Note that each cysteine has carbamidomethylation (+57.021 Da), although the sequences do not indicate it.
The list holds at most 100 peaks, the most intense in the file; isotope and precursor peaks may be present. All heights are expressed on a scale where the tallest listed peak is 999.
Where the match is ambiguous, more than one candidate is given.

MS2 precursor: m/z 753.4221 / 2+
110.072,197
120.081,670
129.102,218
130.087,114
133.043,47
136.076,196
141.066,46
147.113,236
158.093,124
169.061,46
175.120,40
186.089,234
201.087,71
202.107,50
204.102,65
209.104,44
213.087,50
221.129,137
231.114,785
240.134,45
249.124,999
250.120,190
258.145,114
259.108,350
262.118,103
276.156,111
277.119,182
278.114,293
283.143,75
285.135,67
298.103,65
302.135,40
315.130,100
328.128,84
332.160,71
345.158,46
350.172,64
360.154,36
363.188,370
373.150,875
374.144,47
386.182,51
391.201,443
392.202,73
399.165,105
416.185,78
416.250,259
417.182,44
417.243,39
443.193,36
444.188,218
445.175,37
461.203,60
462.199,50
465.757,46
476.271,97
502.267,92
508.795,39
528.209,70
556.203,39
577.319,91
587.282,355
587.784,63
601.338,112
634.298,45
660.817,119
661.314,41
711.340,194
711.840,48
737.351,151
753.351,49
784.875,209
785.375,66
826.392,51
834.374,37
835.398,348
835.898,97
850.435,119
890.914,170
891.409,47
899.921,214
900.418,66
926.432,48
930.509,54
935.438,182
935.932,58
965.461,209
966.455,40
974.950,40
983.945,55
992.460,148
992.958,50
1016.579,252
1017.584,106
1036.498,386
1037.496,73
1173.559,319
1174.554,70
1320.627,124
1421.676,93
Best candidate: NYLVPYGLAVPATK [0.90]
Precursor error: +0.5 ppm
Explained intensity: 17%
Bond coverage: 5 of 13
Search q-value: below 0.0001
Residues the ladder does not order: N1-Y2, P5-V10, P11-T13
Fragment assignments: 129.102 is y1-H2O; 130.087 is y1-NH3; 136.076 is immonium Y; 147.113 is y1; 250.120 is a2; 278.114 is b2; 391.201 is b3; 392.202 is b3+i; 416.250 is y4; 508.795 is y10^2; 1016.579 is y10; 1017.584 is y10+i
Probable co-eluting peptide: EFNAETFTFHADICTLSEK, 3+, precursor 754.01. Ions: 276.156 is y2; 277.119 is b2; 363.188 is y3; 462.199 is b4; 476.271 is y4; 577.319 is y5; 737.351 is y6; 850.435 is y7; 965.461 is y8; 1036.498 is y9; 1173.559 is y10; 1320.627 is y11; 1421.676 is y12

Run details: Enzyme used for proteolysis: trypsin. Acquisition details: instrument Q Exactive HF-X, fragmentation HCD.